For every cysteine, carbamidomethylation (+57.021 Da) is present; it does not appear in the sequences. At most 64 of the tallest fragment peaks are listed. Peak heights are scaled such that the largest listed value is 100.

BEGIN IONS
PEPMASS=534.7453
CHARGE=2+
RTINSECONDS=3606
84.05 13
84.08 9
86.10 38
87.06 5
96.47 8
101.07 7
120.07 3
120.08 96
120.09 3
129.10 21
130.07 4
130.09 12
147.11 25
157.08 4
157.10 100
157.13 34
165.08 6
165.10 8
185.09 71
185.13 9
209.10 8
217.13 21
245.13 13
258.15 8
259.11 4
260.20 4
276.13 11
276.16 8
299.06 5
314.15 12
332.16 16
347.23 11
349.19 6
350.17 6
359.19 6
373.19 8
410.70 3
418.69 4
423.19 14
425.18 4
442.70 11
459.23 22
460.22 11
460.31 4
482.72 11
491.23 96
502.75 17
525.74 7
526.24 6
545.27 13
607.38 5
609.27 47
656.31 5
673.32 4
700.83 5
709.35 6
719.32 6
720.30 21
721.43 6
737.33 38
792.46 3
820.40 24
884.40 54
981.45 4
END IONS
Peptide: SPFQWM(ox)EK 0.99
Mods: oxidation on M6
Monoisotopic mass: 1067.4746 Da
Precursor mass error: +1.3 ppm
Bonds covered: 7 of 7
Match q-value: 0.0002
Peaks accounted for: [(157.10, "a2"), (491.23, "y7++"), (120.08, "imm(F)"), (185.09, "b2"), (884.40, "y6"), (609.27, "y4"), (737.33, "y5"), (147.11, "y1"), (820.40, "y6-CH4SO"), (459.23, "y7-CH4SO++"), (720.30, "y5-NH3"), (217.13, "int(PF-CO)"), (129.10, "y1-H2O"), (502.75, "precursor-CH4SO++"), (332.16, "b3"), (423.19, "y3"), (84.05, "imm(E-H2O)"), (545.27, "y4-CH4SO"), (245.13, "int(PF)"), (130.09, "y1-NH3"), (314.15, "b3-H2O"), (482.72, "y7-NH3++"), (460.22, "b4"), (442.70, "y6++"), (84.08, "imm(K-NH3)"), (373.19, "int(PFQ)"), (258.15, "y2-H2O"), (276.16, "y2"), (101.07, "imm(Q)"), (525.74, "precursor-H2O++"), (719.32, "y5-H2O"), (359.19, "y3-CH4SO"), (526.24, "precursor-NH3++"), (981.45, "y7"), (410.70, "y6-CH4SO++")]

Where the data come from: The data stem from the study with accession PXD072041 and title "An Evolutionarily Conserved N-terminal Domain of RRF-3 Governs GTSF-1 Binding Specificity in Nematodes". The study covers Caenorhabditis briggsae and Pristionchus pacificus. Gravid adult lysate immunoprecipitation; short SDS-PAGE run, in-gel trypsin digestion, StageTip desalting; nano-LC C18 94 min gradient on Q Exactive Plus, top 10 data-dependent acquisition, label-free quantification with MaxQuant. Proteins were cut into peptides with trypsin. Acquisition: HCD on Q Exactive Plus.